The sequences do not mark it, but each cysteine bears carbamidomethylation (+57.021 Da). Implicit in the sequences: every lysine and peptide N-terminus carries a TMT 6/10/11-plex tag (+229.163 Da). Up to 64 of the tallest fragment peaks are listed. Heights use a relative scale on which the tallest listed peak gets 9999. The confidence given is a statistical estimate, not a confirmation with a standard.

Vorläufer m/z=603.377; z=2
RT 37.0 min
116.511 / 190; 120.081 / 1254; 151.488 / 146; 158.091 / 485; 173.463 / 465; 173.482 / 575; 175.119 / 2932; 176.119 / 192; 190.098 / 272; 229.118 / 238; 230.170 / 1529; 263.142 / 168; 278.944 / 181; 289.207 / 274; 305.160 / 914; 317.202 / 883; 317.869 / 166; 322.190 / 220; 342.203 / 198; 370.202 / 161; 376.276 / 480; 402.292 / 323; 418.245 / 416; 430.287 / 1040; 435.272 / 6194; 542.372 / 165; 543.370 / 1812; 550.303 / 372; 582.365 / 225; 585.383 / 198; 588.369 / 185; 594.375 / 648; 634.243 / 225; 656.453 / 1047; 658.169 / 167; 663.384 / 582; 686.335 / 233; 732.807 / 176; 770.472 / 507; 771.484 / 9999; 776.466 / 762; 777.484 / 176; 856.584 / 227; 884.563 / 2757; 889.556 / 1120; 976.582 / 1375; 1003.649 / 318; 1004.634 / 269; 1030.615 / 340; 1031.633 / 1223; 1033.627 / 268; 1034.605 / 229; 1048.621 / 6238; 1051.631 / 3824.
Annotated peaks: b5 at 771.48, y3 at 435.27, y1 at 175.12, b6 at 884.56, b3 at 543.37, tag ion at 230.17, imm(F) at 120.08, b7 at 1031.63, y7 at 889.56, b4 at 656.45, b2 at 430.29, y2-NH3 at 305.16, b1 at 317.20, y6 at 776.47, parent-H2O^2 at 594.38, y5 at 663.38, y1-NH3 at 158.09, y3-NH3 at 418.25, y4 at 550.30, a2 at 402.29, a1 at 289.21, int(LD) at 229.12, y2 at 322.19, int(LLD) at 342.20
Peptide: SLLLDLFR
Estimated confidence: high
Molecular formula: C54[13C]4H97N12[15N]O14 | Calculated monoisotopic mass: 1204.7382 Da | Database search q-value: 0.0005 | Protein: Ribosome production factor 2 homolog (CHLRE_03g197000v5, A8IWU0) | Location: 175-182 | Stretches of unproven order: none

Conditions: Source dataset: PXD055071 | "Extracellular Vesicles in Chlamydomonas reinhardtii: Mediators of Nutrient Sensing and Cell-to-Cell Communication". The biological source of the sample is Chlamydomonas reinhardtii. Experimental condition: material: extracellular vesicles from culture medium. Digested with trypsin. Fragmentation was carried out by HCD, with Orbitrap Fusion as the instrument.